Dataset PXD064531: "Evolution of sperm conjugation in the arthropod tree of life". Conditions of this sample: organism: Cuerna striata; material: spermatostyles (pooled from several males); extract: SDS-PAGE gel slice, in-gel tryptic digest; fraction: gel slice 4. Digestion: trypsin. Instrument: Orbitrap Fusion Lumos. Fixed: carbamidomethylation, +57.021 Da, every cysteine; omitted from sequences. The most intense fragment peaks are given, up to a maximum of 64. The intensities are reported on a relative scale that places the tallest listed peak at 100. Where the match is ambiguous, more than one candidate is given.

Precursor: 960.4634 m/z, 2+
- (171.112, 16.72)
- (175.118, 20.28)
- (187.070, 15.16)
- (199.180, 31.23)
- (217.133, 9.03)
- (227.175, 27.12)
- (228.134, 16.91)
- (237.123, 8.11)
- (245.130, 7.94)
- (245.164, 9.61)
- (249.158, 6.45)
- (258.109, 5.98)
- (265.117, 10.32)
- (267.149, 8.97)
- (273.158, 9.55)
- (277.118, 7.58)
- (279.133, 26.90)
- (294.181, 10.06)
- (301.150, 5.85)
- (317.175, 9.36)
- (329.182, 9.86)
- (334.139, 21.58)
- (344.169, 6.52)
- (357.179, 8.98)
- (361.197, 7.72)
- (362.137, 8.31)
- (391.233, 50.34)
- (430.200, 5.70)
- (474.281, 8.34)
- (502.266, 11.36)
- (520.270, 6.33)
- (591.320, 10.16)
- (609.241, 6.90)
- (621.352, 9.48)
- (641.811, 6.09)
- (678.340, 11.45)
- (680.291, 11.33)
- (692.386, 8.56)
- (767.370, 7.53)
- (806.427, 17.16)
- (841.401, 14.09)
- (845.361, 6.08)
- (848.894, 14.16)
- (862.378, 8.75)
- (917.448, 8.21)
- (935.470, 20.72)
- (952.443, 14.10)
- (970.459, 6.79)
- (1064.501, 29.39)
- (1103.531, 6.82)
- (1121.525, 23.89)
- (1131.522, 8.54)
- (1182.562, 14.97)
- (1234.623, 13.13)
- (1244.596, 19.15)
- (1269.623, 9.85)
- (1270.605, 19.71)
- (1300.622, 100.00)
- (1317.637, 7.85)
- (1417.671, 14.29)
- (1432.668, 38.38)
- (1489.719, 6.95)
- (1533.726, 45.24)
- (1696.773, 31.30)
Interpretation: AVGEFFSGGVQYSAEPFK
Match confidence: likely
Observed mass: 1918.912 Da
Assignments:
- (171.112, 16.72) "b2"
- (175.118, 20.28) "?"
- (187.070, 15.16) "?"
- (199.180, 31.23) "?"
- (217.133, 9.03) "?"
- (227.175, 27.12) "?"
- (228.134, 16.91) "b3"
- (237.123, 8.11) "?"
- (245.130, 7.94) "?"
- (245.164, 9.61) "?"
- (249.158, 6.45) "?"
- (258.109, 5.98) "?"
- (265.117, 10.32) "?"
- (267.149, 8.97) "?"
- (273.158, 9.55) "?"
- (277.118, 7.58) "?"
- (279.133, 26.90) "?"
- (294.181, 10.06) "y2"
- (301.150, 5.85) "?"
- (317.175, 9.36) "?"
- (329.182, 9.86) "a4"
- (334.139, 21.58) "?"
- (344.169, 6.52) "?"
- (357.179, 8.98) "b4"
- (361.197, 7.72) "?"
- (362.137, 8.31) "?"
- (391.233, 50.34) "y3"
- (430.200, 5.70) "?"
- (474.281, 8.34) "?"
- (502.266, 11.36) "y4-H2O"
- (520.270, 6.33) "y4"
- (591.320, 10.16) "y5"
- (609.241, 6.90) "?"
- (621.352, 9.48) "?"
- (641.811, 6.09) "?"
- (678.340, 11.45) "y6"
- (680.291, 11.33) "?"
- (692.386, 8.56) "?"
- (767.370, 7.53) "?"
- (806.427, 17.16) "?"
- (841.401, 14.09) "y7"
- (845.361, 6.08) "?"
- (848.894, 14.16) "?"
- (862.378, 8.75) "?"
- (917.448, 8.21) "?"
- (935.470, 20.72) "?"
- (952.443, 14.10) "y8-NH3"
- (970.459, 6.79) "?"
- (1064.501, 29.39) "?"
- (1103.531, 6.82) "?"
- (1121.525, 23.89) "?"
- (1131.522, 8.54) "?"
- (1182.562, 14.97) "y11"
- (1234.623, 13.13) "?"
- (1244.596, 19.15) "?"
- (1269.623, 9.85) "y12"
- (1270.605, 19.71) "?"
- (1300.622, 100.00) "?"
- (1317.637, 7.85) "?"
- (1417.671, 14.29) "?"
- (1432.668, 38.38) "?"
- (1489.719, 6.95) "?"
- (1533.726, 45.24) "?"
- (1696.773, 31.30) "?"